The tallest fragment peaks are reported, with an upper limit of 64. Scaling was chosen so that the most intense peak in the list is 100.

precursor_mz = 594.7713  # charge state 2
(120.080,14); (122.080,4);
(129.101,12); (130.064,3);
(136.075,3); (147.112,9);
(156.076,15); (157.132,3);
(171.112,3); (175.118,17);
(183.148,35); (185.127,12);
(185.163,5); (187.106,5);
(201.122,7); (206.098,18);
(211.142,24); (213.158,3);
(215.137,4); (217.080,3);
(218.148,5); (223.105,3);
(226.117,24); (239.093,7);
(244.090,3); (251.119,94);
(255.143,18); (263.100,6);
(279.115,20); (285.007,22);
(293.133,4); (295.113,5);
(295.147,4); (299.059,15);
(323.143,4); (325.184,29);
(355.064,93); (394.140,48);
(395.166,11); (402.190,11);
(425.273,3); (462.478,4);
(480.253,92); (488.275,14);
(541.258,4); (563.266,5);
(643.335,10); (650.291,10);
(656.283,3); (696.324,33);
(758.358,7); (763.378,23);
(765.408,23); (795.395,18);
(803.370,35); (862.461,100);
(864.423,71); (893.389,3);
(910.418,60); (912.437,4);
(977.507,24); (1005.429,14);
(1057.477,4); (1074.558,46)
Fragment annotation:
imm. F 120.080
y1 156.076
a2 251.119
y2 255.143
b2 279.115
int PQV 325.184
b3 394.140
y4 480.253
y6 696.324
y7 795.395
y8-NH3 893.389
y8 910.418
y9 1057.477
Match: MFDVSEPQVH
Probability correct: 99%
PTMs: none
Formula: C52H77N13O17S
Bonds covered: 7 of 9
Specificity: one end was not made by the enzyme
Order taken from the database: S5-E6, P7-Q8

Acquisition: Sample origin: Arabidopsis thaliana. Recorded for this sample: strain: Col-0; extract: anti-YFP co-immunoprecipitate. The sample was digested using trypsin. The instrument used was Q Exactive. Multiply charged fragments may be listed at their singly charged m/z, since the data were charge-deconvoluted.